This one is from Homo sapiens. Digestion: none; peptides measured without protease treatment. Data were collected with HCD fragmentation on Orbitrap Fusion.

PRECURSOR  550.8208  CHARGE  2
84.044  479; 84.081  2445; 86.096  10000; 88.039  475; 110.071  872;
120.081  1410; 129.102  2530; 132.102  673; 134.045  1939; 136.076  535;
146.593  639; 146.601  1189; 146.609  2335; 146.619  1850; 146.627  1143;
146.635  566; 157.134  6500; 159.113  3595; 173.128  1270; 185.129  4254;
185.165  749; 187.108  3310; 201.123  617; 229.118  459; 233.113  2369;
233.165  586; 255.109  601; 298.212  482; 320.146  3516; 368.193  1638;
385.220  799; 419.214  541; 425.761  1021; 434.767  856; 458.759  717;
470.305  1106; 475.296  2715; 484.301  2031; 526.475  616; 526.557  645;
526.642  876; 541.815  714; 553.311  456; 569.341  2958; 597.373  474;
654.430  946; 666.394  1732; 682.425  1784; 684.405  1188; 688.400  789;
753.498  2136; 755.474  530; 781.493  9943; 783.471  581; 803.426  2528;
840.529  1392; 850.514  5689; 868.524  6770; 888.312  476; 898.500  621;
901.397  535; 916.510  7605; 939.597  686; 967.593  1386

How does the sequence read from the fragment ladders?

The precursor appears at m/z 550.8208 with charge 2+; its neutral mass is 1099.627 Da.

With water plus a proton (19.018) as the starting point, the y ladder from the C-terminus reads:
y1 134.045: +115.027 = D
y2 233.113: +99.068 = V
y3 320.146: +87.033 = S
y4 419.214: +99.068 = V
y6 688.400: +269.186 = a gap that fits L/I + R (order open)
y7 803.426: +115.026 = D
y8 916.510: +113.084 = L/I
Mass difference, last y ion to MH+: 184.12 = a gap that fits A + L/I (order open)

The b series is read from the N-terminus and starts from a proton (1.007):
b2 185.129: +184.122 = a gap that fits A + L/I (order open)
b3 298.212: +113.083 = L/I
b5 569.341: +271.129 = a gap that fits D + R (order open)
b6 682.425: +113.084 = L/I
b7 781.493: +99.068 = V
b8 868.524: +87.031 = S
b9 967.593: +99.069 = V
Difference between MH+ less water and the last b ion: 115.03 = D

Across the two ladders, b 569.341 to the complement of y 688.400: 156.10 = R

The steps fix {184.122}LDRLVSVD, where a mass stands for residues that they leave open. L stands for leucine or isoleucine, which have the same mass.

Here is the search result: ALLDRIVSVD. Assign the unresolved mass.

- AL: calculated 184.121, observed 184.122
The whole peptide comes to 1099.624 Da, against 1099.627 measured.

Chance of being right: 99%
Peak assignments: 86.096 = imm. L/I; 88.039 = imm. D; 134.045 = y1; 157.134 = a2; 159.113 = internal VS-CO; 185.129 = b2; 187.108 = internal VS; 201.123 = internal LD-CO; 229.118 = internal LD; 233.113 = y2; 298.212 = b3; 320.146 = y3; 385.220 = internal LDR; 419.214 = y4; 425.761 = b8-H2O++; 434.767 = b8++; 458.759 = y8++; 475.296 = b9-H2O++; 484.301 = b9++; 541.815 = prec-H2O++; 569.341 = b5; 654.430 = a6; 682.425 = b6; 688.400 = y6; 753.498 = a7; 781.493 = b7; 803.426 = y7; 840.529 = a8; 850.514 = b8-H2O; 868.524 = b8; 898.500 = y8-H2O; 916.510 = y8; 939.597 = a9; 967.593 = b9